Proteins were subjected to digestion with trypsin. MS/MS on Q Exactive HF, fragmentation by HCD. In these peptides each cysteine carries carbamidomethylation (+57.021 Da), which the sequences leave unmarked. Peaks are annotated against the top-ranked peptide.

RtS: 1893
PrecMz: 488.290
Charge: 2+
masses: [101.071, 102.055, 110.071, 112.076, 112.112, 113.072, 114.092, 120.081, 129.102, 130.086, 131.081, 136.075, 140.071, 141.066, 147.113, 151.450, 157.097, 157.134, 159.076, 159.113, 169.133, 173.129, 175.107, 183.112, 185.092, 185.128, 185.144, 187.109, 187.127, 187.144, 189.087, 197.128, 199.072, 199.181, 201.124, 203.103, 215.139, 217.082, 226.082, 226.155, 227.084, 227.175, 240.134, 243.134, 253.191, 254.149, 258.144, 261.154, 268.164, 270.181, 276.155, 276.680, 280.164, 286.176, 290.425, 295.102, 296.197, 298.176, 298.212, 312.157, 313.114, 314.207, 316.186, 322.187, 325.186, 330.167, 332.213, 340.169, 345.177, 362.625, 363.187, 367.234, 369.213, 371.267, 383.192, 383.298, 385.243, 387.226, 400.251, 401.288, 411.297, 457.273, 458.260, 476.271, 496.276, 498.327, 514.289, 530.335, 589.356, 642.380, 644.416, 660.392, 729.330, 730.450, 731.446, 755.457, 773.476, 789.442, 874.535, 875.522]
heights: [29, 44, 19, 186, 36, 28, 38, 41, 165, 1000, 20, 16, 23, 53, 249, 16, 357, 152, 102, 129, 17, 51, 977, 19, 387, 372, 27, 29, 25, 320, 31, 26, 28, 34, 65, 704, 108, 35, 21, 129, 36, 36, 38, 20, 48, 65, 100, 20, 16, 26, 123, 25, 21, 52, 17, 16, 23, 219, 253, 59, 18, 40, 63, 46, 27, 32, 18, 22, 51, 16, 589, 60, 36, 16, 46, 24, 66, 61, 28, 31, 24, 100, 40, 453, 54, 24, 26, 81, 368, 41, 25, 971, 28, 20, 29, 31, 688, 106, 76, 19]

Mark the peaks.
147.11 = y1; 276.16 = y2; 363.19 = y3; 476.27 = y4; 589.36 = y5; 660.39 = y6; 773.48 = y7; 203.10 = b2; 316.19 = b3; 387.23 = b4; 129.10 = y1-H2O; 130.09 = y1-NH3; 258.14 = y2-H2O; 345.18 = y3-H2O; 458.26 = y4-H2O; 286.18 = y5-H2O++; 642.38 = y6-H2O; 322.19 = y6-NH3++; 185.09 = b2-H2O; 298.18 = b3-H2O; 369.21 = b4-H2O; 175.11 = a2; 157.13 = internal-IA-CO; 173.13 = internal-LS-CO; 183.11 = internal-LS-H2O; 185.13 = internal-IA; 187.14 = internal-TI-CO; 189.09 = internal-SE-CO; 197.13 = internal-TI-H2O; 199.07 = internal-SE-H2O; 199.18 = internal-IL-CO; 201.12 = internal-LS; 215.14 = internal-TI; 217.08 = internal-SE; 227.18 = internal-IL; 296.20 = internal-ILS-H2O; 298.21 = internal-IAI; 312.16 = internal-LSE-H2O; 314.21 = internal-ILS; 330.17 = internal-LSE; 385.24 = internal-AILS; 411.30 = internal-IAIL; 102.06 = immonium E

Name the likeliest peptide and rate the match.
1. TTIAILSEK | 0.99

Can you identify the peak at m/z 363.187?
For m/z 363.187, the assignment is y3: the last 3 residues (SEK), charge 1+.

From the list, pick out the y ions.
y1, y2, y3, y4, y5, y6 and y7.